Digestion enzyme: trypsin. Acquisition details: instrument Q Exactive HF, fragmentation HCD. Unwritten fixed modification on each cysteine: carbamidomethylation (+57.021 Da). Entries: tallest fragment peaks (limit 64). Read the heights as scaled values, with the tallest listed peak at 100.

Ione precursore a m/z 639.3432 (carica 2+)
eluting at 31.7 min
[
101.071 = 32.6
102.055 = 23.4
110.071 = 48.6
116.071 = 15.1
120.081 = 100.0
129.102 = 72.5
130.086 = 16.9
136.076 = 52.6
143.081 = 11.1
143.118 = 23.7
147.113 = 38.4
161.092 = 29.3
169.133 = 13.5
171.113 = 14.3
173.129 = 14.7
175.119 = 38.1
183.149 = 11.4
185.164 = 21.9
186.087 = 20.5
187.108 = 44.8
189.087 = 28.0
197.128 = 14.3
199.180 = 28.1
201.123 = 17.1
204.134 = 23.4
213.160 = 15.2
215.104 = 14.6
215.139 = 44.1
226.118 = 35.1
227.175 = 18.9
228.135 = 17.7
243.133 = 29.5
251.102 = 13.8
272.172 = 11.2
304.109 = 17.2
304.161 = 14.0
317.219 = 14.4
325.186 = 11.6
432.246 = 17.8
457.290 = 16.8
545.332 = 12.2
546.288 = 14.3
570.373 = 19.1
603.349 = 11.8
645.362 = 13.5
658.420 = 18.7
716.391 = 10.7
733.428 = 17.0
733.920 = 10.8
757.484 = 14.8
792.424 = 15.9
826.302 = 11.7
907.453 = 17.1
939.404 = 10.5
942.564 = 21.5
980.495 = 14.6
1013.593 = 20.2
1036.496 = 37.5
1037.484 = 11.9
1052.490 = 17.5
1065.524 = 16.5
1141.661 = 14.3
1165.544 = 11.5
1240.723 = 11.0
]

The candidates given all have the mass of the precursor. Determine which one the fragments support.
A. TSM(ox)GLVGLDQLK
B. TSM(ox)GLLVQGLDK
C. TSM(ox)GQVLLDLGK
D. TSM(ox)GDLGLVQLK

C = TSM(ox)GQVLLDLGK.

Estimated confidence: 99%
Assigned peaks: y_1 at 147.113, y_2 at 204.134, y_3 at 317.219, y_4 at 432.246, y_5 at 545.332, y_6 at 658.420, y_7 at 757.484, y_9 at 942.564, b_2 at 189.087, y_1-H2O at 129.102, y_1-NH3 at 130.086, y_2-NH3 at 187.108, a_2 at 161.092, immonium Q at 101.071